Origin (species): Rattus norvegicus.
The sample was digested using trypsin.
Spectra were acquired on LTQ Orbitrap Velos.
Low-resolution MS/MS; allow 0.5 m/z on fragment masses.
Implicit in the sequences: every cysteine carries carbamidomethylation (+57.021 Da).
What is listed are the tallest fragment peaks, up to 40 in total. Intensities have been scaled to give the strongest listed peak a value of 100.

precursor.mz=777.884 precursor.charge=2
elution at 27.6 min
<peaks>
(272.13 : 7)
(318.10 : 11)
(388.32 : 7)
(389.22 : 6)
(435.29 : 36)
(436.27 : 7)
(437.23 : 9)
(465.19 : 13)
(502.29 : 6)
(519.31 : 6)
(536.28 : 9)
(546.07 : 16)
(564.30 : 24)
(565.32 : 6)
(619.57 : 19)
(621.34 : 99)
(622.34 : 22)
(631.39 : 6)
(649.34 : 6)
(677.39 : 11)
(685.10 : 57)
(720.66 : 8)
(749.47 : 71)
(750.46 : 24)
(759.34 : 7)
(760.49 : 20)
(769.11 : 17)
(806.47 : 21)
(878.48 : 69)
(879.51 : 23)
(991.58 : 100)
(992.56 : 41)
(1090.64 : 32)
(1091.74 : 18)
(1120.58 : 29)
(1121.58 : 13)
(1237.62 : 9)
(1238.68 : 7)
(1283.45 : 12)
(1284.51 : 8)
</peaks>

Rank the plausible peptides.
#1 GEMFVLEKGEYPR (99%)

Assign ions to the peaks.
ion	m/z
y2+	272.13
b3+	318.10
y3+	435.29
y3+ iso1	436.27
a4+	437.23
b4+	465.19
a5+	536.28
y9++	546.07
b5+ or y4+	564.30
y10++	619.57
y5+	621.34
y5+ iso1	622.34
a6+	649.34
b6+	677.39
y11++	685.10
y6+	749.47
y6+ iso1	750.46
parent-H2O++	769.11
b7+	806.47
y7+	878.48
y7+ iso1	879.51
y8+	991.58
y8+ iso1	992.56
y9+	1090.64
y9+ iso1	1091.74
b10+	1120.58
b10+ iso1	1121.58
y10+	1237.62
y10+ iso1	1238.68

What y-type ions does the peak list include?
y2, y3, y5, y6, y7, y8, y9, y10 and y11.